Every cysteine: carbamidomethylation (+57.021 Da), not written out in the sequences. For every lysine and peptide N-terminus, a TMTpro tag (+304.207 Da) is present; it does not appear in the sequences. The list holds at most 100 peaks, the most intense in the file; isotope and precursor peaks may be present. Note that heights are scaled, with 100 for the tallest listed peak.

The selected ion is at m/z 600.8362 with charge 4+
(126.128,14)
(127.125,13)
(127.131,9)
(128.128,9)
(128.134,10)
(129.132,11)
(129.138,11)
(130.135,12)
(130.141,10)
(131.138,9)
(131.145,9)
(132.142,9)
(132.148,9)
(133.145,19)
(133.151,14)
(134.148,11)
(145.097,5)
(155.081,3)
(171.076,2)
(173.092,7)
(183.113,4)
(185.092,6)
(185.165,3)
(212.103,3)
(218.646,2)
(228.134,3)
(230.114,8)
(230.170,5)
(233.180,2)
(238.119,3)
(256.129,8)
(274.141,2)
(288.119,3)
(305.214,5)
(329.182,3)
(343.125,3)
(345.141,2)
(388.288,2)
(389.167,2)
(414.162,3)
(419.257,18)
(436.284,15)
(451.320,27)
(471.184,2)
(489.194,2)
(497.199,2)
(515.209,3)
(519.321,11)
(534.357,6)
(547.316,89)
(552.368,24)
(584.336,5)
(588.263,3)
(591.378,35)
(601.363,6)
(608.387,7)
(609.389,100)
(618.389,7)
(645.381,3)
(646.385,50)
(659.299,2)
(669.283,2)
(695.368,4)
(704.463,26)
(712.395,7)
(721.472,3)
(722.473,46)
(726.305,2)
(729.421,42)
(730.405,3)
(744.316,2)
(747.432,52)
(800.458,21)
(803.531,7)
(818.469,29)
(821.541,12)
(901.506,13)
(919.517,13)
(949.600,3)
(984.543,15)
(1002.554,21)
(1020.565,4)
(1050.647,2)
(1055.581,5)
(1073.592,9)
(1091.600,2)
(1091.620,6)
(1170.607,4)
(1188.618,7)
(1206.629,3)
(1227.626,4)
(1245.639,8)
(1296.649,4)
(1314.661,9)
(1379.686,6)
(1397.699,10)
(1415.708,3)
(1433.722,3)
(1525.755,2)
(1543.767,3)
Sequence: NQVTATTADGSTQVIGTK (0.99)
Formula: C89[13C]14H176N24[15N]4O36; Mass error: +0.2 ppm; Share of listed intensity explained: 84%; Source protein: Dihydrolipoyl dehydrogenase, mitochondrial (Dld, Q6P6R2); Residues: 160-177; Organism: Rattus norvegicus; Neutral mass: 2399.316 Da
What each peak is: 451.320 y1; 552.368 y2; 609.389 y3; 722.473 y4; 821.541 y5; 949.600 y6; 1050.647 y7; 419.257 b1; 547.316 b2; 646.385 b3; 747.432 b4; 818.469 b5; 919.517 b6; 1020.565 b7; 1091.600 b8; 1206.629 b9; 534.357 y2-H2O; 591.378 y3-H2O; 704.463 y4-H2O; 803.531 y5-H2O; 729.421 b4-H2O; 730.405 b4-NH3; 800.458 b5-H2O; 901.506 b6-H2O; 1002.554 b7-H2O; 1073.592 b8-H2O; 1188.618 b9-H2O; 1245.639 b10-H2O; 1433.722 b12-H2O; 519.321 a2; 618.389 a3; 145.097 TA-CO internal; 155.081 TA-H2O internal; 173.092 TA internal; 212.103 TQ-H2O internal; 228.134 QV internal; 230.114 TQ internal; 256.129 TAT-H2O internal; 274.141 TAT internal; 288.119 TAD internal; 329.182 QVT internal; 345.141 TADG internal; 389.167 TTAD internal; 305.214 cleaved tag; 126.128 reporter; 127.125 reporter; 127.131 reporter; 128.128 reporter; 128.134 reporter; 129.132 reporter; 129.138 reporter; 130.135 reporter; 130.141 reporter; 131.138 reporter; 131.145 reporter; 132.142 reporter; 132.148 reporter; 133.145 reporter; 133.151 reporter; 134.148 reporter

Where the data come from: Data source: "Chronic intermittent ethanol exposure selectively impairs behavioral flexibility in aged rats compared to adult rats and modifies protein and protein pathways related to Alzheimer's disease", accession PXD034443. The sample was obtained from Rattus norvegicus. Conditions of this sample: material: hippocampus; time: young adult (8 weeks old at start); tmt mix: ethanol gavage and water gavage rats; fraction: 1. The peptides result from digestion with trypsin. The instrument used was Q Exactive HF.